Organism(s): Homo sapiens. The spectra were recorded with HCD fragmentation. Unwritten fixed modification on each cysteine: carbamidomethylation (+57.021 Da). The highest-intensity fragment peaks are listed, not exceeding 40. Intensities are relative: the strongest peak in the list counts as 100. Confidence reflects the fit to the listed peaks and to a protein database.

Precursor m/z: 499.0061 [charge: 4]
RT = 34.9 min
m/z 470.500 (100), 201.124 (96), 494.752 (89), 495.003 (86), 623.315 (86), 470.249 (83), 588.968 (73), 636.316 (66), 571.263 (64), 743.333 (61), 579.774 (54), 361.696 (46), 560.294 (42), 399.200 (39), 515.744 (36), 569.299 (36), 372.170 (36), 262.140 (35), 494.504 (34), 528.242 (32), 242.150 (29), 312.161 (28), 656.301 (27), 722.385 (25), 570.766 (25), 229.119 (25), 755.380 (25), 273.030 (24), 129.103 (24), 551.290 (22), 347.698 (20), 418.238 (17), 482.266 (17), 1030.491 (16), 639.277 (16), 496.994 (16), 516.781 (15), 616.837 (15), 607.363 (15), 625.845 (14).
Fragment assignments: 470.500 (y16^4 M+1) | 201.124 (a2) | 494.752 (precursor-NH3^4) | 495.003 (precursor-NH3^4 M+1) | 623.315 (b5) | 470.249 (y16^4) | 588.968 (y15^3) | 636.316 (y11^2) | 571.263 (y10-NH3^2) | 743.333 (y6) | 579.774 (y10^2) | 361.696 (b6^2) | 560.294 (b10-H2O^2) | 399.200 (y3) | 515.744 (y9^2) | 569.299 (b10^2) | 372.170 (y6^2) | 262.140 (y2) | 494.504 (precursor-H2O^4) | 528.242 (y4) | 242.150 (int LQ) | 312.161 (b5^2) | 656.301 (y5) | 722.385 (b6) | 570.766 (y10-H2O^2) | 229.119 (b2) | 418.238 (b7^2) | 482.266 (b8^2) | 1030.491 (y9) | 639.277 (y5-NH3) | 516.781 (b9-H2O^2) | 616.837 (b11-H2O^2) | 625.845 (b11^2)
Possible peptides:
#1 DLKEHVLQSSLSQEHKD - 99%
Calculated mass: 1991.9912 Da; Matched intensity: 91%; Cleavages seen: 12 of 16; Taxon: Homo sapiens; Neutral mass: 1991.995 Da; Residues whose order the peaks leave open: K3-H5, K16-D17